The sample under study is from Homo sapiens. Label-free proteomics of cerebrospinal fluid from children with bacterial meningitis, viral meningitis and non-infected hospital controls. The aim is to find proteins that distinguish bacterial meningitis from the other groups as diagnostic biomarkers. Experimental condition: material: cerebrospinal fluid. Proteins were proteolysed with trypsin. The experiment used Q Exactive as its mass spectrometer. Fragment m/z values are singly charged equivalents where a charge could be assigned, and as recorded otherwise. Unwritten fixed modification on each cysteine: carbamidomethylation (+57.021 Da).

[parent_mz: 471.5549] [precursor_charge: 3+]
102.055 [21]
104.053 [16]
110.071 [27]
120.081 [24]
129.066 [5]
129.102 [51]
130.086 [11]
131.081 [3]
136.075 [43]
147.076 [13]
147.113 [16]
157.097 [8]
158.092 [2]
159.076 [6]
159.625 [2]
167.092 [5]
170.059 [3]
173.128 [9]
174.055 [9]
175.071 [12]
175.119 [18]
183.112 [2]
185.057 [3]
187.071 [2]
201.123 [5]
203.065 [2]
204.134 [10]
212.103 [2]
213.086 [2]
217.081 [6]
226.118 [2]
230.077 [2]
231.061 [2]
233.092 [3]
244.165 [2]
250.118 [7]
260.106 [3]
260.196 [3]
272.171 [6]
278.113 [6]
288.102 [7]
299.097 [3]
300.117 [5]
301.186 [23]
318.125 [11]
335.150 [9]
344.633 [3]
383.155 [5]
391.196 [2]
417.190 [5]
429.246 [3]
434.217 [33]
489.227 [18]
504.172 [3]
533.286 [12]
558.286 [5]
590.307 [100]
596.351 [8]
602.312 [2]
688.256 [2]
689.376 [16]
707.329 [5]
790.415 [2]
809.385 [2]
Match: SSMSETTVGVVCR [very high]
Modifications: only the fixed ones
Calculated monoisotopic mass: 1411.6436 Da
Precursor mass error: -0.5 ppm
Organism: Homo sapiens
Precursor neutral mass: 1411.643 Da
Peak identities: 102.06 imm. E; 104.05 imm. M; 129.10 int VG-CO; 147.08 a2; 157.10 int VG; 158.09 y1-NH3; 173.13 int TV-CO; 175.07 b2; 175.12 y1; 183.11 int TV-H2O; 201.12 int TV; 217.08 int SE; 260.11 int VC; 288.10 b3-H2O; 318.13 y2-NH3; 335.15 y2; 417.19 y3-NH3; 434.22 y3; 504.17 b5-H2O; 533.29 y4; 590.31 y5; 689.38 y6; 790.42 y7